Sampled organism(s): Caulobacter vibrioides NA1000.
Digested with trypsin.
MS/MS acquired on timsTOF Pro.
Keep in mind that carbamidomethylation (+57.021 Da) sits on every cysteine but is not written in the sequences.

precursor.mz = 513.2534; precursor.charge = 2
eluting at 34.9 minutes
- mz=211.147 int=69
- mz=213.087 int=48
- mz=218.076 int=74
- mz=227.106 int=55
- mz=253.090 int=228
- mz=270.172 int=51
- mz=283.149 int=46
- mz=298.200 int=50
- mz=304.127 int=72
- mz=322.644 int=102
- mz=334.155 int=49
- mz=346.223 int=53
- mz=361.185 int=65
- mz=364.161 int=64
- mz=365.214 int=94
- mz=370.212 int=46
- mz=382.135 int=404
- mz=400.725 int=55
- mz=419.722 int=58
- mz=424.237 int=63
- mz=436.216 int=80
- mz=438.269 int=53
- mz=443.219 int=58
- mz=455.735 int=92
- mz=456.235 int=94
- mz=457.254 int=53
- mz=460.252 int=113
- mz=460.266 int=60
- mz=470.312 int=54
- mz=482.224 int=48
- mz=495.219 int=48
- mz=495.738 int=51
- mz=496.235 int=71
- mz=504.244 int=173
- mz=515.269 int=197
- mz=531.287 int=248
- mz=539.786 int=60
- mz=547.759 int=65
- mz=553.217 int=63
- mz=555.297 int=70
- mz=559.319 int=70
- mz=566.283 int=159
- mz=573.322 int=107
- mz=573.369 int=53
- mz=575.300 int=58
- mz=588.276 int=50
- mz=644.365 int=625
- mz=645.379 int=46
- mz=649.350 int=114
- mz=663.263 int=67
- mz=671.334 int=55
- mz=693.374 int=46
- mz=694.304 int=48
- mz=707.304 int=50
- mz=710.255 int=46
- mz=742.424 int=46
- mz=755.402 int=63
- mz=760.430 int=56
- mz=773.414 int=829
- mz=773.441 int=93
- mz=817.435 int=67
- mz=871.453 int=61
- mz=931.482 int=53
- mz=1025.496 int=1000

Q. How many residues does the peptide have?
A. 9 residues.

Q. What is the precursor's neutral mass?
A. From (m/z − 1.00728) × 2 we get 1024.492 Da.

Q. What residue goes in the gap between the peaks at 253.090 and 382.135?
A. The step is 129.045; glutamate (E) has residue mass 129.043 and matches it.

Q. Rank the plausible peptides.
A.
1. DHEALVEGR | 85%
2. DHELAVEGR | 15%

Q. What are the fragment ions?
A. {"1025.50": "prec", "773.41": "y(7)", "644.37": "y(6)", "382.14": "b(3)", "253.09": "b(2)", "504.24": "prec-H2O^2", "460.25": "y(4)", "456.24": "y(8)^2 M+1", "455.74": "y(8)^2", "361.19": "y(3)", "755.40": "y(7)-H2O", "443.22": "y(4)-NH3"}

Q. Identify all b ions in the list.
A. b2 and b3.

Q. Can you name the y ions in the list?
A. y3, y4, y6, y7 and y8.

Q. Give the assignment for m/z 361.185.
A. That peak, m/z 361.185, is y(3): the last 3 residues (EGR), charge 1+.